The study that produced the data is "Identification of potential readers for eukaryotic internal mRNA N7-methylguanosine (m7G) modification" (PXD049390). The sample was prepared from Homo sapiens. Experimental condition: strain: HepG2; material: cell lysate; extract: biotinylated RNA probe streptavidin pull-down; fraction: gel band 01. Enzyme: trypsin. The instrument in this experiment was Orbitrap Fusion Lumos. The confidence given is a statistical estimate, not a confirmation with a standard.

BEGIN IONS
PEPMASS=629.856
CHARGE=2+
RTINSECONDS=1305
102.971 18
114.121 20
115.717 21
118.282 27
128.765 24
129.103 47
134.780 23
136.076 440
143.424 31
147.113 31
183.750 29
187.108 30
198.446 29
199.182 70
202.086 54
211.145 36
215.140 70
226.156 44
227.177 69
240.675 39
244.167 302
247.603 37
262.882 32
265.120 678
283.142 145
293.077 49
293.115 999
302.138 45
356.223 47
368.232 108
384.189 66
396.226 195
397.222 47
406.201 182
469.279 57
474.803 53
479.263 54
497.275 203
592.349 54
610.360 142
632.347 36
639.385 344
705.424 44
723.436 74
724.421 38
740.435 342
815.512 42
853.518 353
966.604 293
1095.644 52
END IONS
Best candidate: YEILTPNAIPK
Confidence in the match: confident, 99%
Mods: none; Elemental formula: C59H95N13O17; Cleavages seen: 7 of 10; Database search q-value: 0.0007; Precursor neutral mass: 1257.697 Da; Order not shown by the fragments: P6-I9
Labelled peaks:
y1-H2O 129.103
imm Y 136.076
y1 147.113
int IL-CO 199.182
int IP 211.145
int LT 215.140
y2-H2O 226.156
int IL 227.177
y2 244.167
a2 265.120
int PNA 283.142
b2 293.115
int TPNA 384.189
int PNAI 396.226
b3 406.201
y9-H2O 2+ 474.803
y6 639.385
y7 740.435
y8 853.518
y9 966.604
y10 1095.644